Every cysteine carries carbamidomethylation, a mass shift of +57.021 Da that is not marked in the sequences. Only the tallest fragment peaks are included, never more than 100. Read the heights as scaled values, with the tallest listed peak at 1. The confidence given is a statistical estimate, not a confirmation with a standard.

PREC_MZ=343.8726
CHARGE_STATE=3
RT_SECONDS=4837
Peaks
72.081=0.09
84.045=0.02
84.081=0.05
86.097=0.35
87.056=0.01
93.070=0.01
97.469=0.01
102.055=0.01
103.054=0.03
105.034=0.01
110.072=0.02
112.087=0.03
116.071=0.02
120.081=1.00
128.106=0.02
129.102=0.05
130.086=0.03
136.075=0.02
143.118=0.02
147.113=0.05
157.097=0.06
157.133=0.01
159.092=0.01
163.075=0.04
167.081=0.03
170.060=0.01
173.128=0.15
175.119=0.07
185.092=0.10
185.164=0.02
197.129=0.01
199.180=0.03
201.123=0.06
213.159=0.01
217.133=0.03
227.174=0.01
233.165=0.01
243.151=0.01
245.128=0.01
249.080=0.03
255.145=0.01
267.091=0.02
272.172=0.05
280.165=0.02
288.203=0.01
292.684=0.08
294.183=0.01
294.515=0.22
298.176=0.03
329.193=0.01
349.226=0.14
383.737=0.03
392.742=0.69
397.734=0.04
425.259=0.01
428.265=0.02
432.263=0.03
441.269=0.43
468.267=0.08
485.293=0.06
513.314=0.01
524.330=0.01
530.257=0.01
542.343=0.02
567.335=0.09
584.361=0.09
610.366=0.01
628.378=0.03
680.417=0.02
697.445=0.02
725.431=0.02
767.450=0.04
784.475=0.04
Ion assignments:
ion	m/z
imm L/I	86.097
y6²⁺	349.226
y5	584.361
imm V	72.081
y5-NH3	567.335
y5²⁺	292.684
y1	175.119
imm K-NH3	84.081
b3²⁺	167.081
imm R-NH3	112.087
y4	428.265
y6	697.445
y6-NH3	680.417
Proposed peptide: KM(+15.99)GLRPGVR
Certainty: high
Mods: oxidation on M2
Elemental formula: C43H80N16O11S
Calculated mass: 1028.5913 Da
Precursor error: +4.5 ppm
Cleavages seen: 4 of 8
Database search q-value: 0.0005
Organism: Mus musculus
Observed mass: 1028.596 Da

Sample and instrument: The sample is from Mus musculus. Experimental condition: genotype: wild type. The protease used was trypsin. Spectra from Q Exactive Plus, fragmentation method HCD.